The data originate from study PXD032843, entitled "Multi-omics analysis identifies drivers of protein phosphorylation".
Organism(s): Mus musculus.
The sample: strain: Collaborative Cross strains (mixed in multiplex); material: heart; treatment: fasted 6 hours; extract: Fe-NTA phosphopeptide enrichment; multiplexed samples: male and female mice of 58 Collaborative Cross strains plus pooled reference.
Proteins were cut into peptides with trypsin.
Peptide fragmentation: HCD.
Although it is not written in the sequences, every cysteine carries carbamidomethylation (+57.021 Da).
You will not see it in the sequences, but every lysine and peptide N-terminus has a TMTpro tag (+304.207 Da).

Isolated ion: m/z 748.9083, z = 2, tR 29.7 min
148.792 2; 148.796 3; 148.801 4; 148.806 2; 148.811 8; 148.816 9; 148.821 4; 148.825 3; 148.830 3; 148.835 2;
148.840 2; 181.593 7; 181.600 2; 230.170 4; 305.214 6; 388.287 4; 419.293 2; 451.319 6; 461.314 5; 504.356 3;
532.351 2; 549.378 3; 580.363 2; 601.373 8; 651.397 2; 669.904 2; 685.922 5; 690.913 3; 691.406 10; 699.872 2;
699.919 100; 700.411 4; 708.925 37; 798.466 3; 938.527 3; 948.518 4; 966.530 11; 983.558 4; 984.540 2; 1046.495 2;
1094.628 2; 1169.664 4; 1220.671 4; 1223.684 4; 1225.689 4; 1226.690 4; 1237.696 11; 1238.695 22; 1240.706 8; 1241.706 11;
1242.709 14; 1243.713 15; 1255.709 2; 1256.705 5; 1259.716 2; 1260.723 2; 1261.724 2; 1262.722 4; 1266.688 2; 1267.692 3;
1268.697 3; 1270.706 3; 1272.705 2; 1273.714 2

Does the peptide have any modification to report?
Yes, it is modified: phosphorylation on S3.

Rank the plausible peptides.
RAS[Phospho]FAEK
Conf.: 0.99

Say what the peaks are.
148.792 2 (unassigned); 148.796 3 (unassigned); 148.801 4 (unassigned); 148.806 2 (unassigned); 148.811 8 (unassigned); 148.816 9 (unassigned); 148.821 4 (unassigned); 148.825 3 (unassigned); 148.830 3 (unassigned); 148.835 2 (unassigned);
148.840 2 (unassigned); 181.593 7 (unassigned); 181.600 2 (unassigned); 230.170 4 (unassigned); 305.214 6 (whole tag); 388.287 4 (unassigned); 419.293 2 (unassigned); 451.319 6 (y1); 461.314 5 (b1); 504.356 3 (a2);
532.351 2 (b2); 549.378 3 (unassigned); 580.363 2 (y2); 601.373 8 (b3-H3PO4); 651.397 2 (y3); 669.904 2 (unassigned); 685.922 5 (unassigned); 690.913 3 (unassigned); 691.406 10 (unassigned); 699.872 2 (unassigned);
699.919 100 (prec-H3PO4²⁺); 700.411 4 (unassigned); 708.925 37 (unassigned); 798.466 3 (y4); 938.527 3 (y6-H3PO4); 948.518 4 (b6-H3PO4); 966.530 11 (unassigned); 983.558 4 (unassigned); 984.540 2 (unassigned); 1046.495 2 (b6);
1094.628 2 (unassigned); 1169.664 4 (unassigned); 1220.671 4 (unassigned); 1223.684 4 (unassigned); 1225.689 4 (unassigned); 1226.690 4 (unassigned); 1237.696 11 (unassigned); 1238.695 22 (unassigned); 1240.706 8 (unassigned); 1241.706 11 (unassigned);
1242.709 14 (unassigned); 1243.713 15 (unassigned); 1255.709 2 (unassigned); 1256.705 5 (unassigned); 1259.716 2 (unassigned); 1260.723 2 (unassigned); 1261.724 2 (unassigned); 1262.722 4 (unassigned); 1266.688 2 (unassigned); 1267.692 3 (unassigned);
1268.697 3 (unassigned); 1270.706 3 (unassigned); 1272.705 2 (unassigned); 1273.714 2 (unassigned)

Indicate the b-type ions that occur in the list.
b1, b2 and b6.

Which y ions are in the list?
y1, y2, y3 and y4.

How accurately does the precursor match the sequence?
-1.7 ppm, based on a calculated m/z of 748.9095.